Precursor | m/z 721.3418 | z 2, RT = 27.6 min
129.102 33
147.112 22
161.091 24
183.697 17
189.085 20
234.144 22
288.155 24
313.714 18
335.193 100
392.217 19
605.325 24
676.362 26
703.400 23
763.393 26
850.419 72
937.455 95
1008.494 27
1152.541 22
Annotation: 129.102 is y1-H2O, 147.112 is y1, 161.091 is a2, 189.085 is b2, 234.144 is y2, 392.217 is y4, 605.325 is y7, 676.362 is y8, 763.393 is y9, 850.419 is y10, 937.455 is y11, 1008.494 is y12, 1152.541 is y14
Possible sequences:
1) TSTGSASSSAAAATGSK 99%
Chemical formula: C55H96N18O27 | Share of listed intensity explained: 71% | Bonds covered: 11 of 16

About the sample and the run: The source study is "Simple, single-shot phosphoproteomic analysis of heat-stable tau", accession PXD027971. Species listed for the study: Macaca mulatta and Rattus norvegicus. Recorded for this sample: material: dorsolateral prefrontal cortex; time: 28.6 years of age; age group: aged; extract: heat-stable fraction, total lysate (unenriched). Digestion was done with trypsin. Run on Q Exactive.